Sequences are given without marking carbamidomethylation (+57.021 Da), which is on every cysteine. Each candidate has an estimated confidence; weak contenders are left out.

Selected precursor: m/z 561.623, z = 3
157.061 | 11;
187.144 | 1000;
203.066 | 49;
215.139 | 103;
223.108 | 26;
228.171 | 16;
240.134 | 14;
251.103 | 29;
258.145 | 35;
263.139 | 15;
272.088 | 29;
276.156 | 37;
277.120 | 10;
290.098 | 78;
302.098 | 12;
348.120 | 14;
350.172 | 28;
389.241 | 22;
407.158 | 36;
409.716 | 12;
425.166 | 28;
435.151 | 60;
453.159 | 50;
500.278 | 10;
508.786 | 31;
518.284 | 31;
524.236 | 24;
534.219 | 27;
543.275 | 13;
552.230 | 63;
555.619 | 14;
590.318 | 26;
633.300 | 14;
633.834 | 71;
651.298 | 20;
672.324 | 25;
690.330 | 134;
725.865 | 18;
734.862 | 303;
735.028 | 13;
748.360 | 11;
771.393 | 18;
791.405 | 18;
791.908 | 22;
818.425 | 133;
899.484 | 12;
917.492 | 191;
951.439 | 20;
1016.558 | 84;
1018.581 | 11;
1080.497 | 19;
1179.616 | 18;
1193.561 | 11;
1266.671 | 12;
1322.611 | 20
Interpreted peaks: {"276.156": "y2 +EK", "389.241": "y3 +L", "518.284": "y4 +E", "690.330": "y6 +GD", "818.425": "y7 +K", "409.716": "y7^2", "917.492": "y8 +V", "1016.558": "y9 +V", "508.786": "y9^2", "1179.616": "y10 +Y", "590.318": "y10^2", "1266.671": "y11 +S", "633.834": "y11^2", "734.862": "y13^2 +SD", "791.405": "y14^2 +I", "215.139": "b2 +TI", "258.145": "y2-H2O", "500.278": "y4-H2O", "672.324": "y6-H2O", "899.484": "y8-H2O", "725.865": "y13-H2O^2", "748.360": "b7-H2O", "187.144": "a2", "555.619": "p-H2O^3", "203.066": "internal SD", "223.108": "internal SY-CO", "228.171": "internal VK", "251.103": "internal SY", "263.139": "internal YV", "272.088": "internal SDS-H2O", "290.098": "internal SDS", "302.098": "internal GDE", "350.172": "internal SYV", "453.159": "internal SDSY", "791.908": "y14^2 13C"}
Suggested sequence: TISDSYVVKGDELEK
Estimated confidence: 99%
PTMs: none | Elemental formula: C73H119N17O28 | Backbone bonds with an ion: 11 of 14 | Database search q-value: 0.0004 | Precursor neutral mass: 1681.847 Da

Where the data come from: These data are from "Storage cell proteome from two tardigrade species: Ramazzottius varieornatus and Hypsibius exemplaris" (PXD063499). Species listed for the study: Ramazzottius varieornatus and Hypsibius exemplaris. The digesting enzyme was trypsin. The spectra come from Orbitrap Exploris 480, and fragmentation was by HCD.